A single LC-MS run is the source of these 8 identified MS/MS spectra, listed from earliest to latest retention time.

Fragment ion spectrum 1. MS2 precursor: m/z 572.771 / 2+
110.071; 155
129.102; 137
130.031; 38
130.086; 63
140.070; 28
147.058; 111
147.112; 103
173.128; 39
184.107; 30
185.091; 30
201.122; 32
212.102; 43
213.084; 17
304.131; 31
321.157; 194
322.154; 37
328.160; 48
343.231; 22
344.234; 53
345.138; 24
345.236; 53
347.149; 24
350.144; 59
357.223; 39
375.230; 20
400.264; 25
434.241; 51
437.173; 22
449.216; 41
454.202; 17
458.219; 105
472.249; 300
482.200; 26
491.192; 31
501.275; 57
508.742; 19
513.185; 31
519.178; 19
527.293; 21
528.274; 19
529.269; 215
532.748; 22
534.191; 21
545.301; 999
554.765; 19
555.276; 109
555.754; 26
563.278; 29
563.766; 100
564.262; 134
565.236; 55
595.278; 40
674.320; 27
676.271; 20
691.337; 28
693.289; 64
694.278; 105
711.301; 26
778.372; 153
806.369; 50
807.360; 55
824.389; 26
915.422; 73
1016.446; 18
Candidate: QTHSQELC[+71.0371]K, probability 0.90
Assignments: 110.071 -> immonium H; 129.102 -> y1-H2O; 130.086 -> y1-NH3; 147.112 -> y1; 212.102 -> b2-H2O; 213.084 -> b2-NH3; 304.131 -> y2-NH3; 321.157 -> y2; 345.138 -> internal SQE; 347.149 -> b6-H2O²⁺; 350.144 -> b3-NH3; 434.241 -> y3; 437.173 -> b4-NH3; 449.216 -> y7-H2O²⁺; 454.202 -> b4; 458.219 -> y7²⁺; 482.200 -> internal HSQE; 508.742 -> y8²⁺; 563.278 -> y4; 563.766 -> precursor-H2O²⁺; 564.262 -> precursor-NH3²⁺; 565.236 -> b5-NH3; 674.320 -> y5-NH3; 691.337 -> y5; 693.289 -> b6-H2O; 694.278 -> b6-NH3; 711.301 -> b6; 778.372 -> y6; 806.369 -> b7-H2O; 807.360 -> b7-NH3; 824.389 -> b7; 915.422 -> y7

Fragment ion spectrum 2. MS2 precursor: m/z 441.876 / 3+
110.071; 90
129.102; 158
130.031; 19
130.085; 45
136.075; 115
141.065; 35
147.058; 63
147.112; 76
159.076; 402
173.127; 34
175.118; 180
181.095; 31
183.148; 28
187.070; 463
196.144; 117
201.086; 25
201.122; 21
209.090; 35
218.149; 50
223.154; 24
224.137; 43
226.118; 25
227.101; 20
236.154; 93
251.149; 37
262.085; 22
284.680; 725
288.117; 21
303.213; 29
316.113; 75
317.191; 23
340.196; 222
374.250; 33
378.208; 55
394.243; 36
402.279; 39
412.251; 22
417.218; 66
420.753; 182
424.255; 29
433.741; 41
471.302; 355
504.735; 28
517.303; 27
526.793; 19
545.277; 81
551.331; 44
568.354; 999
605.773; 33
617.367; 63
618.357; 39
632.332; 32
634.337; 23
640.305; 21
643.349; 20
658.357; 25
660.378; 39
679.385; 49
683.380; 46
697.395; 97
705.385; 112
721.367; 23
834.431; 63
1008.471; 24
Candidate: LSDC[+71.0371]ESTDVKR, probability 0.90
Assignments: 173.127 -> a2; 175.118 -> y1; 201.122 -> b2; 303.213 -> y2; 402.279 -> y3; 504.735 -> y8²⁺; 517.303 -> y4; 605.773 -> y10²⁺; 618.357 -> y5; 705.385 -> y6; 834.431 -> y7; 1008.471 -> y8

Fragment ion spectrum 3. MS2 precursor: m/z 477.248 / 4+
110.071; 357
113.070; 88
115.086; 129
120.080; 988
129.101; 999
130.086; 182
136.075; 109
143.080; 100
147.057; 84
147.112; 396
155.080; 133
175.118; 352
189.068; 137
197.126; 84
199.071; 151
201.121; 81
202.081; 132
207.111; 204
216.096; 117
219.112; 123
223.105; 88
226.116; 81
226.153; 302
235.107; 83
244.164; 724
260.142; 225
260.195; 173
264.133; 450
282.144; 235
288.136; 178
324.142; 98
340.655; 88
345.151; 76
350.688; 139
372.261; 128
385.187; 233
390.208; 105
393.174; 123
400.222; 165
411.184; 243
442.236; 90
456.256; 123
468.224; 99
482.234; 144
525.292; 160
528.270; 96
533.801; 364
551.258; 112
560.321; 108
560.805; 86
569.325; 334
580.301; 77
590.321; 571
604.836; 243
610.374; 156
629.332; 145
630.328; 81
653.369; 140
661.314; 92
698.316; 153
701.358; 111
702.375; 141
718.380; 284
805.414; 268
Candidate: C[+71.0371]LPPSEAASDNHLKKPK, probability 0.90
Assignments: 110.071 -> immonium H; 129.101 -> y1-H2O; 130.086 -> y1-NH3; 147.057 -> a1; 147.112 -> y1; 226.153 -> y2-H2O; 244.164 -> y2; 260.142 -> a2; 264.133 -> internal PPS-H2O; 282.144 -> internal PPS; 288.136 -> b2; 372.261 -> y3; 385.187 -> b3; 411.184 -> internal PPSE; 482.234 -> b4; 525.292 -> y9-NH3²⁺; 533.801 -> y9²⁺; 551.258 -> b5-H2O; 560.321 -> y10-H2O²⁺; 560.805 -> y10-NH3²⁺; 569.325 -> y10²⁺; 604.836 -> y11²⁺; 698.316 -> b6

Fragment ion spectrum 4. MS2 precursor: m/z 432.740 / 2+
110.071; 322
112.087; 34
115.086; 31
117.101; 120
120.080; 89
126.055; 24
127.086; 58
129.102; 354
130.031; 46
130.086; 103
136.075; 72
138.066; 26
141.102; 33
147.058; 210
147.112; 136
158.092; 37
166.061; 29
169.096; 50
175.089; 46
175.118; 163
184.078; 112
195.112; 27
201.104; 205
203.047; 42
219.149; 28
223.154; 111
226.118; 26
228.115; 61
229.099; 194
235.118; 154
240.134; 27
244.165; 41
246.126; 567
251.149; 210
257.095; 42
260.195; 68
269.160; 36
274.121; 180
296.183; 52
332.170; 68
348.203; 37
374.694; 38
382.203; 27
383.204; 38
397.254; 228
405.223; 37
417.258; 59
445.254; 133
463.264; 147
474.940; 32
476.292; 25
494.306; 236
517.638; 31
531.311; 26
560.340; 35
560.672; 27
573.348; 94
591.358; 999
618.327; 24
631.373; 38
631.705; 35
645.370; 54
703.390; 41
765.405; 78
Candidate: VC[+71.0371]PPHLK, probability 0.90
Assignments: 110.071 -> immonium H; 129.102 -> y1-H2O; 130.086 -> y1-NH3; 147.112 -> y1; 195.112 -> internal PP; 223.154 -> internal HL-CO; 235.118 -> internal PH; 246.126 -> a2; 251.149 -> internal HL; 260.195 -> y2; 274.121 -> b2; 296.183 -> y5²⁺; 332.170 -> internal PPH; 348.203 -> internal PHL; 374.694 -> y6-NH3²⁺; 383.204 -> y6²⁺; 397.254 -> y3; 445.254 -> internal PPHL; 476.292 -> y4-H2O; 494.306 -> y4; 591.358 -> y5; 765.405 -> y6

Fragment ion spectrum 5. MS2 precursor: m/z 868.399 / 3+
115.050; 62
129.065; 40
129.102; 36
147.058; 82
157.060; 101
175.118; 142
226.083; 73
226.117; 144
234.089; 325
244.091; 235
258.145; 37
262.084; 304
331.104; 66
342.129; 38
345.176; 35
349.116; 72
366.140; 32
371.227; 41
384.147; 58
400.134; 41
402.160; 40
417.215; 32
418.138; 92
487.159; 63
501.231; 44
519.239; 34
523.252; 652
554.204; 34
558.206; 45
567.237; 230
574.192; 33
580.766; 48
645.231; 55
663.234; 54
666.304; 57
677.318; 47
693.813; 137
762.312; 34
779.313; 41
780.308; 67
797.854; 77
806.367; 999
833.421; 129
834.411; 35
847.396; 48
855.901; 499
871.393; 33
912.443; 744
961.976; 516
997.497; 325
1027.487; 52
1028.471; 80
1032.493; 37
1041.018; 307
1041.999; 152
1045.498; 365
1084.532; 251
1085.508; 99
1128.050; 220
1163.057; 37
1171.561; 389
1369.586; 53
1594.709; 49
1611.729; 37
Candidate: SC[+71.0371]SSSSAVIVPQPEDPDRANTSER, probability 0.90
Assignments: 175.118 -> y1; 226.117 -> internal PQ; 234.089 -> a2; 258.145 -> internal SAV; 262.084 -> b2; 331.104 -> b3-H2O; 342.129 -> internal PED; 345.176 -> internal SSAV; 349.116 -> b3; 371.227 -> internal SAVI; 417.215 -> y7²⁺; 418.138 -> b4-H2O; 523.252 -> y9²⁺; 554.204 -> internal PEDPD; 567.237 -> internal PQPED; 580.766 -> y10²⁺; 663.234 -> b7-H2O; 677.318 -> y6; 693.813 -> y12²⁺; 762.312 -> b8-H2O; 797.854 -> y14-NH3²⁺; 806.367 -> y14²⁺; 833.421 -> y7; 847.396 -> y15-NH3²⁺; 855.901 -> y15²⁺; 912.443 -> y16²⁺; 961.976 -> y17²⁺; 997.497 -> y18²⁺; 1027.487 -> y9-H2O; 1028.471 -> y9-NH3; 1032.493 -> y19-NH3²⁺; 1041.018 -> y19²⁺; 1045.498 -> y9; 1084.532 -> y20²⁺; 1128.050 -> y21²⁺; 1163.057 -> y22-NH3²⁺; 1171.561 -> y22²⁺; 1369.586 -> y12-NH3; 1594.709 -> y14-NH3; 1611.729 -> y14

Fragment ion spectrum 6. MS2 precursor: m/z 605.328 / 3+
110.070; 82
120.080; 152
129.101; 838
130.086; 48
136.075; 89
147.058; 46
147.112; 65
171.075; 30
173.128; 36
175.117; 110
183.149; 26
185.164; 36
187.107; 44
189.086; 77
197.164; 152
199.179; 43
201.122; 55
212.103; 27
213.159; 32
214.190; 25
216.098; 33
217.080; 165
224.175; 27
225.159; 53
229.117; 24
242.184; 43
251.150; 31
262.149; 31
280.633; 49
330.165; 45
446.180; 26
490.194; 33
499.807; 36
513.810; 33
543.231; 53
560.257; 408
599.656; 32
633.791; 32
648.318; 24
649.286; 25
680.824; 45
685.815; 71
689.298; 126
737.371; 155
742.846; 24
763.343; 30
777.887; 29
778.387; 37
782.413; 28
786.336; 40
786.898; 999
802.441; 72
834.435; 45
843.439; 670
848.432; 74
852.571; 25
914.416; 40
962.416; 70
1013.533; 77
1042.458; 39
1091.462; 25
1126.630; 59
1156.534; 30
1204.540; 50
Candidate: KIVLRLEC[+71.0371]VEPNC[+71.0371]R, probability 0.90
Assignments: 175.117 -> y1; 185.164 -> internal IV-CO; 201.122 -> internal VE-CO; 212.103 -> internal PN; 213.159 -> internal IV; 214.190 -> a2; 224.175 -> b2-H2O; 225.159 -> b2-NH3; 229.117 -> internal VE; 242.184 -> b2; 280.633 -> y4²⁺; 446.180 -> y3-NH3; 513.810 -> b8²⁺; 543.231 -> y4-NH3; 560.257 -> y4; 599.656 -> precursor-NH3³⁺; 680.824 -> y10²⁺; 689.298 -> y5; 737.371 -> y11²⁺; 777.887 -> y12-H2O²⁺; 778.387 -> y12-NH3²⁺; 786.898 -> y12²⁺; 834.435 -> y13-H2O²⁺; 843.439 -> y13²⁺; 852.571 -> b7; 962.416 -> y7; 1091.462 -> y8; 1204.540 -> y9

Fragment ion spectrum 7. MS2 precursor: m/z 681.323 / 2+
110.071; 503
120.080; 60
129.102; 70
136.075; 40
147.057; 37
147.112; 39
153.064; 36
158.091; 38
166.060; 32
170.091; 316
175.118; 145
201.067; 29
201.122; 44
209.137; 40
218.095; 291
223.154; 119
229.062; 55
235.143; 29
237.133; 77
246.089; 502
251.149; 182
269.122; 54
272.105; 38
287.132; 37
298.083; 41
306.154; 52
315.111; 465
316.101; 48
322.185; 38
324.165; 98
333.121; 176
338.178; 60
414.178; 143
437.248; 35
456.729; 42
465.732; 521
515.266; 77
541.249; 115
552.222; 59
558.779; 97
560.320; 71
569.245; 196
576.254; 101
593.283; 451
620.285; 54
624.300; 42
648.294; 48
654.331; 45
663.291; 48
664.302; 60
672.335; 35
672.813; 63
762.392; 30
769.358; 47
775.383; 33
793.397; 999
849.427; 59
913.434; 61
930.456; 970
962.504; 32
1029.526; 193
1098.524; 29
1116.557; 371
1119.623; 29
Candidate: NMSVHLSPC[+71.0371]FR, probability 0.90
Assignments: 110.071 -> immonium H; 120.080 -> immonium F; 158.091 -> y1-NH3; 175.118 -> y1; 201.122 -> internal LS; 209.137 -> internal VH-CO; 218.095 -> a2; 223.154 -> internal HL-CO; 229.062 -> b2-NH3; 237.133 -> internal VH; 246.089 -> b2; 251.149 -> internal HL; 272.105 -> internal PC[+71.0371]; 306.154 -> internal SVH-H2O; 315.111 -> b3-H2O; 322.185 -> y2; 324.165 -> internal SVH; 333.121 -> b3; 338.178 -> internal HLS; 414.178 -> b4-H2O; 437.248 -> internal SVHL; 456.729 -> y7-H2O²⁺; 465.732 -> y7²⁺; 515.266 -> y8²⁺; 541.249 -> a5; 552.222 -> b5-NH3; 558.779 -> y9²⁺; 569.245 -> b5; 576.254 -> y4-NH3; 593.283 -> y4; 624.300 -> y10²⁺; 663.291 -> y5-NH3; 672.813 -> precursor-NH3²⁺; 769.358 -> b7; 775.383 -> y6-H2O; 793.397 -> y6; 913.434 -> y7-NH3; 930.456 -> y7; 1029.526 -> y8; 1116.557 -> y9

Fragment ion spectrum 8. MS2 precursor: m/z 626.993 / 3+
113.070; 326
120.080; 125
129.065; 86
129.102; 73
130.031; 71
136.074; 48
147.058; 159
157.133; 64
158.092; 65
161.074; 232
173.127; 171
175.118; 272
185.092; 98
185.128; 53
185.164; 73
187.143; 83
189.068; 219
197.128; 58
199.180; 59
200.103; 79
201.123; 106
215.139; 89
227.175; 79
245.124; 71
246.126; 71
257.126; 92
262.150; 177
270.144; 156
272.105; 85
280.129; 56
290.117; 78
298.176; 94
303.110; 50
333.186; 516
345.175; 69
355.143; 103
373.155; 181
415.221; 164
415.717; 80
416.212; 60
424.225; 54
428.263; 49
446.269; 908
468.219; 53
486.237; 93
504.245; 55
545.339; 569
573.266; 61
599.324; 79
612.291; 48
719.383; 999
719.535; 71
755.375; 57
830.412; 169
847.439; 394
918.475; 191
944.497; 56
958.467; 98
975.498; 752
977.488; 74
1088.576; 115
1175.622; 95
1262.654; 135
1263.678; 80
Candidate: GMTTLLSSLGAQC[+71.0371]VIASR, probability 0.90
Assignments: 129.065 -> internal GA; 157.133 -> internal IA-CO; 158.092 -> y1-NH3; 161.074 -> a2; 173.127 -> internal LS-CO; 175.118 -> y1; 185.128 -> internal IA; 187.143 -> internal TL-CO; 189.068 -> b2; 197.128 -> internal TL-H2O; 199.180 -> internal LL-CO; 200.103 -> internal AQ; 201.123 -> internal LS; 215.139 -> internal TL; 227.175 -> internal LL; 245.124 -> y2-NH3; 262.150 -> y2; 272.105 -> b3-H2O; 290.117 -> b3; 303.110 -> internal QC[+71.0371]; 333.186 -> y3; 345.175 -> internal SSLG; 373.155 -> b4-H2O; 415.221 -> y7-H2O²⁺; 415.717 -> y7-NH3²⁺; 424.225 -> y7²⁺; 428.263 -> y4-H2O; 446.269 -> y4; 486.237 -> b5-H2O; 504.245 -> b5; 545.339 -> y5; 599.324 -> b6-H2O; 719.383 -> y6; 830.412 -> y7-NH3; 847.439 -> y7; 918.475 -> y8; 958.467 -> y9-NH3; 975.498 -> y9; 1088.576 -> y10; 1175.622 -> y11; 1262.654 -> y12

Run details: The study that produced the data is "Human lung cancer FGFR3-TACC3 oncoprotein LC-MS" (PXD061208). The biological source of the sample is Homo sapiens. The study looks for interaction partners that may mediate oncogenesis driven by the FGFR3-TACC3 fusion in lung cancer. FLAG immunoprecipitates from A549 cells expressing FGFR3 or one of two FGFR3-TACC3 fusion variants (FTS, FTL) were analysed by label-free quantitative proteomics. Sample conditions: strain: A549; material: cell lysate immunoprecipitate; extract: anti-FLAG immunoprecipitation. Enzyme used for proteolysis: trypsin. The instrument in this experiment was Orbitrap Exploris 480; ions were fragmented by HCD.